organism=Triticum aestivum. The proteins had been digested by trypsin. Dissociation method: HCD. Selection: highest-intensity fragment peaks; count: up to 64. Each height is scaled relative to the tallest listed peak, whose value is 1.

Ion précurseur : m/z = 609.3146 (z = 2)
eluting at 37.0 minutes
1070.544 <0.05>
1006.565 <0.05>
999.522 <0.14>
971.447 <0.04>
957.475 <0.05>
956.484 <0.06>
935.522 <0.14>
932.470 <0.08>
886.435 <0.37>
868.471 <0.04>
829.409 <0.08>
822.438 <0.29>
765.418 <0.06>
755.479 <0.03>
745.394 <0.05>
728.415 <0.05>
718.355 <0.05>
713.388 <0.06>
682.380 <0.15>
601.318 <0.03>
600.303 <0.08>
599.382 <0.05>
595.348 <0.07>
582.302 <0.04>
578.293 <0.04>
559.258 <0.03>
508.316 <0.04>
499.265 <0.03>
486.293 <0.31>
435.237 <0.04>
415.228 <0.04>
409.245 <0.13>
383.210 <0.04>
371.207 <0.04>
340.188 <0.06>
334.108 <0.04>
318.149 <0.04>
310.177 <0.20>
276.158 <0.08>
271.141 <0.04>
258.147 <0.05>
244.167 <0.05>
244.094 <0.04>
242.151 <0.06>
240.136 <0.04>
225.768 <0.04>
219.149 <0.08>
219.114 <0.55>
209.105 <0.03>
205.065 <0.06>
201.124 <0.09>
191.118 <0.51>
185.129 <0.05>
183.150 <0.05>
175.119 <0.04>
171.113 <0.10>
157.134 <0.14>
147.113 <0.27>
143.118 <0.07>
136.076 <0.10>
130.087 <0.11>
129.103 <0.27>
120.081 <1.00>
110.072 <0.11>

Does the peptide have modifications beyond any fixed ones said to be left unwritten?
Yes, it has oxidation on M5.

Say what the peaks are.
mz,ion
147.113,y1
310.177,y2
409.245,y3
508.316,y4
595.348,y5
682.380,y6
829.409,y7
886.435,y8
999.522,y9
219.114,b2
129.103,y1-H2O
130.087,y1-NH3
765.418,y7-CH4SO
822.438,y8-CH4SO
935.522,y9-CH4SO
1006.565,y10-CH4SO
371.207,b4-H2O
745.394,b8-CH4SO
191.118,a2
143.118,internal-LG-CO
157.134,internal-AL-CO
171.113,internal-LG
185.129,internal-AL
205.065,internal-GM[+15.9949]
242.151,internal-ALG
318.149,internal-LGM[+15.9949]
120.081,imm(F)
136.076,imm(Y)

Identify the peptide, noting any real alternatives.
FALGM[+15.9949]SSVVYK
Confidence: very strong, 99%

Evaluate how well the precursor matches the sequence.
The computed m/z is 609.3154; the error is therefore -1.3 ppm.

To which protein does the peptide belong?
Lipoxygenase (Lox1, C6K7G4), residues 579 to 589; the same sequence is also encoded elsewhere (other genes: 8).

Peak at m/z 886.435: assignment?
Peak m/z 886.435 -> y8: the last 8 residues (GMSSVVYK), charge 1+.

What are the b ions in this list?
b2.